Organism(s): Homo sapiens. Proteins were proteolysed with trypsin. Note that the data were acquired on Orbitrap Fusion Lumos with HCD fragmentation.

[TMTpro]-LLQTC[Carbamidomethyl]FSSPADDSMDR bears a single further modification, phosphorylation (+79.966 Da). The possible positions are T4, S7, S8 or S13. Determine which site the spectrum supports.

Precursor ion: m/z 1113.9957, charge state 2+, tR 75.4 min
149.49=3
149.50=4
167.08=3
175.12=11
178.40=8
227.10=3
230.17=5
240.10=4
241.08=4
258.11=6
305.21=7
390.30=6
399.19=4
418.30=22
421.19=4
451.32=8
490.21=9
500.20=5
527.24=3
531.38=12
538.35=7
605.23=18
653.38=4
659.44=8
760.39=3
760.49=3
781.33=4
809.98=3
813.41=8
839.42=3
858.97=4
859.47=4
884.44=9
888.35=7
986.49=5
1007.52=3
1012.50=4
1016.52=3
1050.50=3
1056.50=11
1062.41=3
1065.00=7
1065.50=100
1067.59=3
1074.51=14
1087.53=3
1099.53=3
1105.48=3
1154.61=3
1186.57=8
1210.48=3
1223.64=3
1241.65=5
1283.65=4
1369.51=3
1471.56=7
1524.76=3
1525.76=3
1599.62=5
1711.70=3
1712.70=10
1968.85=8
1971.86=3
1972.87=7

Compatible with b8 at 1241.65 and b11 at 1524.76: S13. Not compatible: S8. Evidence: b7 at 1154.61, b8 at 1241.65 and b11 at 1524.76. Fits S13. Does not fit S7. Judged by b4 at 760.49, b7 at 1154.61 and b8 at 1241.65, the fit is to S13 and not to T4. [TMTpro]-LLQTC[Carbamidomethyl]FSSPADDS[Phospho]MDR, with S13 as the site.

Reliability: firm
Identified fragments: {"y1": 175.12, "cleaved tag": 305.21, "a1": 390.30, "b1": 418.30, "y3": 421.19, "y4-H3PO4": 490.21, "b2": 531.38, "y5-H3PO4": 605.23, "b3": 659.44, "b4": 760.49, "y8-H3PO4": 888.35, "y10-H3PO4": 1062.41, "p-H3PO4++": 1065.00, "b6": 1067.59, "p-NH3++": 1105.48, "b7": 1154.61, "b8-H2O": 1223.64, "b8": 1241.65, "y12-H3PO4": 1369.51, "b11": 1524.76, "b11 isotope": 1525.76, "y15-H3PO4": 1711.70}